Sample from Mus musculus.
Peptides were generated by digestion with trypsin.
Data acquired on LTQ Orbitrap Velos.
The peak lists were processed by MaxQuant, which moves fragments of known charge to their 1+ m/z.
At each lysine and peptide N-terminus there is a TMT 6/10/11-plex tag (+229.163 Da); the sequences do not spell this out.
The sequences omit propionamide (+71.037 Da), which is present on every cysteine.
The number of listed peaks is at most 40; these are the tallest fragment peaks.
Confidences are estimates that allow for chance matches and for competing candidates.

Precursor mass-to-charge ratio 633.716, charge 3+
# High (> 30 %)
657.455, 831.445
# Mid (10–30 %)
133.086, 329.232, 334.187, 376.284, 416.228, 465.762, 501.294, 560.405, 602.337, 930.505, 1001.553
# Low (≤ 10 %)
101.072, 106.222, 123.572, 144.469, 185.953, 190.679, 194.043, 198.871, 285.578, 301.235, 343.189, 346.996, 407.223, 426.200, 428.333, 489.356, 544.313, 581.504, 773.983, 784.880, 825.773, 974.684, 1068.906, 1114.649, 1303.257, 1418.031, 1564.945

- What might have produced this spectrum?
    GDVTTQVALQPALK (confidence 99%)

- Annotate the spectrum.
  imm Q = 101.072, y_4 2+ = 329.232, y_1 = 376.284, y_2 = 489.356, b_3 = 501.294, y_3 = 560.405, b_4 = 602.337, y_4 = 657.455, b_6 = 831.445, b_7 = 930.505, b_8 = 1001.553, b_9 = 1114.649

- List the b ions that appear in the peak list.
  b3, b4, b6, b7, b8 and b9.